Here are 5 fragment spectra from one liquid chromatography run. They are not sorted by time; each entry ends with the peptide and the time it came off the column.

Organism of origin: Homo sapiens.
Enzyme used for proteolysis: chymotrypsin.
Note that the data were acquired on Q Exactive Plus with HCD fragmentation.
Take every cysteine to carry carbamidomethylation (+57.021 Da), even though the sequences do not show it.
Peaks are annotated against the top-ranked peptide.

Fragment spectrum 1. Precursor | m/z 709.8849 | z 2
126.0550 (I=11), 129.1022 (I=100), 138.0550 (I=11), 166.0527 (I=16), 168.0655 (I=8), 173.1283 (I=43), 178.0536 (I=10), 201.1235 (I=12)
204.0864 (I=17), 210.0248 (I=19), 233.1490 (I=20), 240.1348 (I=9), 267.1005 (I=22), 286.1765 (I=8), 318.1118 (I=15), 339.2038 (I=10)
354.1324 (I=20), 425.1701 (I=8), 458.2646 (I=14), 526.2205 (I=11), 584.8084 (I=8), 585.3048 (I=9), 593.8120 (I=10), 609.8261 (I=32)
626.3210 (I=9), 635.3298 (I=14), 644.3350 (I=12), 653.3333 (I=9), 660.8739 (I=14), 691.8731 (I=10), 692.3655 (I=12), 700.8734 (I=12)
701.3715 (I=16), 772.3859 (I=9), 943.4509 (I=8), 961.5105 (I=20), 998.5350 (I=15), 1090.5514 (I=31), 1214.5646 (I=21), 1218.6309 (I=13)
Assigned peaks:
173.13  a2
201.12  b2
233.15  y2
458.26  b4
584.81  b10-H2O^2
585.30  b10-NH3^2
593.81  b10^2
609.83  y10^2
635.33  b11-H2O^2
644.34  b11^2
700.87  prec-H2O^2
701.37  prec-NH3^2
961.51  y8
998.54  b8
1090.55  y9
1218.63  y10
Putative peptide: SLKEQRQQSTTL
Estimated confidence: 99%
tR = 20.1 min

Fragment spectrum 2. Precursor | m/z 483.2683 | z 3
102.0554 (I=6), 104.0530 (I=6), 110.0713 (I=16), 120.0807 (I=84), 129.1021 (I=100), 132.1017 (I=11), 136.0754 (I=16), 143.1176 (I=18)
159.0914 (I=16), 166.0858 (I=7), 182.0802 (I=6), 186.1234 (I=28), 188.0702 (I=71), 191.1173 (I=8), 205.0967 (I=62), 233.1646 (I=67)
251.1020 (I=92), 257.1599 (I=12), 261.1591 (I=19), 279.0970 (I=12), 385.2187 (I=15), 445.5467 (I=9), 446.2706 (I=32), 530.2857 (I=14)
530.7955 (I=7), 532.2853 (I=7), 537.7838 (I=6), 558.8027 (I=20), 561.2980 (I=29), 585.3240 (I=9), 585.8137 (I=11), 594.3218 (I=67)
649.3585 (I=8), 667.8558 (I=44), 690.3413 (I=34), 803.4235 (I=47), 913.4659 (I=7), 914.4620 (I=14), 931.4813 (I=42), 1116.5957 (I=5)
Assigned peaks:
102.06  imm E
120.08  imm F
132.10  y1
186.12  y3-H2O^2
233.16  a2
257.16  int KQ
261.16  b2
385.22  int AGKQ
446.27  y4
558.80  y10^2
561.30  y5
585.81  y11-NH3^2
594.32  y11^2
667.86  y12^2
690.34  y6
803.42  y7
913.47  y8-H2O
914.46  y8-NH3
931.48  y8
1116.60  y10
Putative peptide: IFAGKQLEDGRTL
Estimated confidence: 99%
tR = 57.2 min

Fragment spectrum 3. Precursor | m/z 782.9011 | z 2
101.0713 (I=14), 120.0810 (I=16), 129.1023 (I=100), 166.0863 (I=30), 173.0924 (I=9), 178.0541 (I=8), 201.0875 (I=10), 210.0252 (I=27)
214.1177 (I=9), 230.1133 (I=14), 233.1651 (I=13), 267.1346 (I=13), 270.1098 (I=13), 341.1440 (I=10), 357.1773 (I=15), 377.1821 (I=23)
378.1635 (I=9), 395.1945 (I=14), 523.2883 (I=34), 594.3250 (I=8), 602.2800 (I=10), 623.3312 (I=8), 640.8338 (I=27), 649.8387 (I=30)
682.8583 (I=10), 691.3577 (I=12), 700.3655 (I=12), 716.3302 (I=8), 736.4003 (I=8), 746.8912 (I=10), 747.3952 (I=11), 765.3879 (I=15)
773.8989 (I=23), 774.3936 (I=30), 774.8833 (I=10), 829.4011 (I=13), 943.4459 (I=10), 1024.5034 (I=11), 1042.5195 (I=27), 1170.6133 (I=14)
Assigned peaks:
101.07  imm Q
120.08  imm F
166.09  y1
173.09  a2
201.09  b2
214.12  int NV
230.11  int QT
267.13  y2
270.11  b3-H2O
341.14  b4-H2O
377.18  y3-H2O
378.16  y3-NH3
395.19  y3
523.29  y4
602.28  b6
640.83  b12-H2O^2
649.84  b12^2
682.86  y12^2
691.36  b13-H2O^2
700.37  b13^2
716.33  b7
736.40  y6
773.90  prec-H2O^2
774.39  prec-NH3^2
829.40  b8
943.45  b9
1024.50  b10-H2O
1042.52  b10
1170.61  b11
Putative peptide: EASAKDNINVKQTF
Estimated confidence: 99%
tR = 43.5 min

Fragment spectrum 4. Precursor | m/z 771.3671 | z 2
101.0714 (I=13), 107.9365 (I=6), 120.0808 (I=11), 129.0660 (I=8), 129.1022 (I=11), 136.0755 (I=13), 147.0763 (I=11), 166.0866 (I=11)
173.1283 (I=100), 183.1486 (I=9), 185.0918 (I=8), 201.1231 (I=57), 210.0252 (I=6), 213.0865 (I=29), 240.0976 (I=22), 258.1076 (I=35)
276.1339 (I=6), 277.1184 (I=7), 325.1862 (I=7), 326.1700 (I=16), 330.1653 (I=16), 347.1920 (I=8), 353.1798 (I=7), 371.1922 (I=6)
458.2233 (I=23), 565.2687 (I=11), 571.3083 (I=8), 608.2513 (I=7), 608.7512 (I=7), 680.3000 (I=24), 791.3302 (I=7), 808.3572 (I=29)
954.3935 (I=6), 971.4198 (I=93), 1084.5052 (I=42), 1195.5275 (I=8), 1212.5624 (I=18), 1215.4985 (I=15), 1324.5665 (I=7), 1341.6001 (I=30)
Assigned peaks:
101.07  imm Q
120.08  imm F
136.08  imm Y
166.09  y1
173.13  a2
201.12  b2
240.10  int EQ-H2O
258.11  int EQ
276.13  y2-H2O
277.12  y2-NH3
330.17  b3
353.18  int EQI-H2O
371.19  int EQI
458.22  b4
565.27  y4
571.31  b5
680.30  y5
791.33  y6-NH3
808.36  y6
954.39  y7-NH3
971.42  y7
1084.51  y8
1195.53  y9-NH3
1212.56  y9
1324.57  y10-NH3
1341.60  y10
Putative peptide: TVEQIYQDRDQF
Estimated confidence: 99%
tR = 66.9 min

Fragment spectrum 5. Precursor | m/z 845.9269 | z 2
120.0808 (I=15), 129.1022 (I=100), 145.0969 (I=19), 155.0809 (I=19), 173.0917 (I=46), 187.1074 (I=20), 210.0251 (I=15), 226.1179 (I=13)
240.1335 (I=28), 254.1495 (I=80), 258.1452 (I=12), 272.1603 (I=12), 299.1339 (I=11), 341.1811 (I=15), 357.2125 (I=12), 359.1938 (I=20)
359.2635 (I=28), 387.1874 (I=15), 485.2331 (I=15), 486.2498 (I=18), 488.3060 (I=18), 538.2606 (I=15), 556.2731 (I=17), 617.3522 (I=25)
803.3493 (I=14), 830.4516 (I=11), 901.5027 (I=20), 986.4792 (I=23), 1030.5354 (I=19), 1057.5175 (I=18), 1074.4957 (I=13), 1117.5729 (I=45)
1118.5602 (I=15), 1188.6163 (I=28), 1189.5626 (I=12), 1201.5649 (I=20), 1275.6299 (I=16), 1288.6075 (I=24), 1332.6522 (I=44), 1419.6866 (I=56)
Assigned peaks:
145.10  a2
155.08  b2-H2O
173.09  b2
187.11  int VS
240.13  int EK-H2O
254.15  b3-H2O
258.15  int EK
272.16  b3
341.18  b4-H2O
357.21  int EKV
359.19  b4
359.26  y3
387.19  int EEK
485.23  b6-H2O
488.31  y4
556.27  b7-H2O
617.35  y5
830.45  y7
901.50  y8
1030.54  y9
1074.50  b12
1117.57  y10
1188.62  y11
1275.63  y12
1332.65  y13
1419.69  y14
Putative peptide: ATVSGSASEANVEEKVL
Estimated confidence: 99%
tR = 61.9 min